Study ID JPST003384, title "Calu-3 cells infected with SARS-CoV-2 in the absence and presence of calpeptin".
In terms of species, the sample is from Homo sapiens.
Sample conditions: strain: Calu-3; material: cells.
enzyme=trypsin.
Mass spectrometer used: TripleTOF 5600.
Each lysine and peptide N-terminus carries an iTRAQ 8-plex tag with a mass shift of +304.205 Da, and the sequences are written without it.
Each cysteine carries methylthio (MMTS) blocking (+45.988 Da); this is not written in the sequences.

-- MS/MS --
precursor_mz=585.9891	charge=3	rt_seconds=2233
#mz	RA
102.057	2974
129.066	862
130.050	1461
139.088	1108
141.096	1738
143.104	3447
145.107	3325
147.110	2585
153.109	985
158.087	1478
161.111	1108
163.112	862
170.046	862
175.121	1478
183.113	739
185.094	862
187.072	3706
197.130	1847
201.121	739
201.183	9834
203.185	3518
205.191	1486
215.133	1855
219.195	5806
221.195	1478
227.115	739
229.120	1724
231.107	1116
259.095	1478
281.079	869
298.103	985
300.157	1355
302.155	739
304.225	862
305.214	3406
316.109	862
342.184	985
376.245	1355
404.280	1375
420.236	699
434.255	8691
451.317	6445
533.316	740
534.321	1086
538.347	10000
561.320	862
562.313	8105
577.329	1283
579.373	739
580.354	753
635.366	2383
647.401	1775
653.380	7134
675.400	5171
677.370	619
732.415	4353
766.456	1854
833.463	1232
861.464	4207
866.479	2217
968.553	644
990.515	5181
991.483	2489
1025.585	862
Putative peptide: EQLGEEIDSK - confident, 99%
Modifications: only the fixed ones
Error: -3.2 ppm
Backbone bonds with an ion: 9 of 9
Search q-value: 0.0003
Protein match: Nucleolar RNA helicase 2 (DDX21, Q9NR30)
Location: 659-668
Precursor neutral mass: 1754.945 Da
Marked peaks: {"451.317": "y1 +K", "538.347": "y2 +S", "653.380": "y3 +D", "766.456": "y4 +I", "434.255": "b1 +E", "562.313": "b2 +Q", "675.400": "b3 +L", "732.415": "b4 +G", "861.464": "b5 +E", "990.515": "b6 +E", "635.366": "y3-H2O", "534.321": "a2", "647.401": "a3", "833.463": "a5", "187.072": "int. GE", "201.121": "int. ID-CO", "229.120": "int. ID", "300.157": "int. LGE", "305.214": "tag ion"}